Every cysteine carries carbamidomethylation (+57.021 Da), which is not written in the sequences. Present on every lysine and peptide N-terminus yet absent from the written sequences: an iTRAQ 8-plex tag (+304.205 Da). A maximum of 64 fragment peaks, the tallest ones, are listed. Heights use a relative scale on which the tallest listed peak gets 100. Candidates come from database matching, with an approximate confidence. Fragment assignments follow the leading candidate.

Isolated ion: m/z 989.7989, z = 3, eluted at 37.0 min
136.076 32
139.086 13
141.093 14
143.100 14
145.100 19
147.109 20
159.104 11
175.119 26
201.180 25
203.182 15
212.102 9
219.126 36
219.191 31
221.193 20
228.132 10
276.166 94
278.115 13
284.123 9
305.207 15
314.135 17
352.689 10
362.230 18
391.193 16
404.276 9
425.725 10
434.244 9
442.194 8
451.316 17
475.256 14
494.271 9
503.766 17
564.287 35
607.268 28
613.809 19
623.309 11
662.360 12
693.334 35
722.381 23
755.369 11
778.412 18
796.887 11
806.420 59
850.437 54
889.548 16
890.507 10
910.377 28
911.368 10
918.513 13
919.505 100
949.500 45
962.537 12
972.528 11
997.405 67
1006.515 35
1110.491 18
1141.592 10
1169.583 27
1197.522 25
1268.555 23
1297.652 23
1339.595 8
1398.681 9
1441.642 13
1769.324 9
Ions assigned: 175.119 y1 +R; 276.166 y2 +T; 391.193 y3 +D; 607.268 y5 +TD; 910.377 y8 +STD; 997.405 y9 +S; 1110.491 y10 +I; 1197.522 y11 +S; 1268.555 y12 +A; 1339.595 y13 +A; 362.230 b1 +G; 623.309 b3 +CT; 722.381 b4 +V; 850.437 b5 +Q; 949.500 b6 +V; 1006.515 b7 +G; 1169.583 b8 +Y; 1297.652 b10 +GA; 1398.681 b11 +T; 494.271 a2; 1141.592 a8; 228.132 int VQ; 278.115 int GYG; 136.076 immonium Y
Putative peptide: GCTVQVGYGATETAASISSTDTDDTR
Certainty: near certain
Alternatives: none
Mods: only the fixed ones | Theoretical neutral mass: 2966.3718 Da | Explained intensity: 46% | Cleavages seen: 19 of 25 | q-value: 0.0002 | Protein's organism: Penaeus vannamei | Measured neutral mass: 2966.375 Da

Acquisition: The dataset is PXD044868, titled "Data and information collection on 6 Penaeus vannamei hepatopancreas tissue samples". The sample comes from Penaeus vannamei. Conditions of this sample: material: hepatopancreas; treatment: white spot syndrome virus infection; time: 12 h post infection. Proteins were subjected to digestion with trypsin. Measured on Q Exactive HF.